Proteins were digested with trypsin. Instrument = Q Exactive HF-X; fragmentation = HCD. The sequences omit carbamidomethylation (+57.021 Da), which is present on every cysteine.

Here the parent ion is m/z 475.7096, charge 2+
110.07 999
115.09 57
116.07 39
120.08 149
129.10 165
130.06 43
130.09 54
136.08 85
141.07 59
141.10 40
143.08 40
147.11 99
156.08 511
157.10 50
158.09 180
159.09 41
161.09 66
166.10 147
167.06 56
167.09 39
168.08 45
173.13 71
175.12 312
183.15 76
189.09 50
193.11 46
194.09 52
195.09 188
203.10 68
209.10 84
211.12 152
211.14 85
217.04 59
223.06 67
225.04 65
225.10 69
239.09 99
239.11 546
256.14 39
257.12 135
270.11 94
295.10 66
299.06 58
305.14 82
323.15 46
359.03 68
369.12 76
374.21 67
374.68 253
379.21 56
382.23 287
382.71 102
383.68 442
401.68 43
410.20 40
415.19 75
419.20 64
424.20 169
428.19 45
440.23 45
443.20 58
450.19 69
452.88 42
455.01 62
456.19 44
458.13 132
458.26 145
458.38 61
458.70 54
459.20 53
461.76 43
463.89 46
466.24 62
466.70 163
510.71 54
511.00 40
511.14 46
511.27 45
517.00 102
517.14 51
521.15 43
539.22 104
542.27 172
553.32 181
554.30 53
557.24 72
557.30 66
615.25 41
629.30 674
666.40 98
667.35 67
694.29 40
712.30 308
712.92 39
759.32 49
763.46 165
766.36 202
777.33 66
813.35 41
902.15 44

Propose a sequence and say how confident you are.
HTPGDWTH, 0.98

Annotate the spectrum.
110.07 is imm(H), 156.08 is y1, 159.09 is imm(W), 211.12 is a2, 239.11 is b2, 257.12 is y2, 270.11 is internal PGD, 443.20 is y3, 456.19 is internal PGDW, 466.70 is precursor-H2O++, 557.24 is internal PGDWT, 615.25 is y5, 694.29 is b6, 712.30 is y6, 777.33 is b7-H2O, 813.35 is y7

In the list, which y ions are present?
y1, y2, y3, y5, y6 and y7.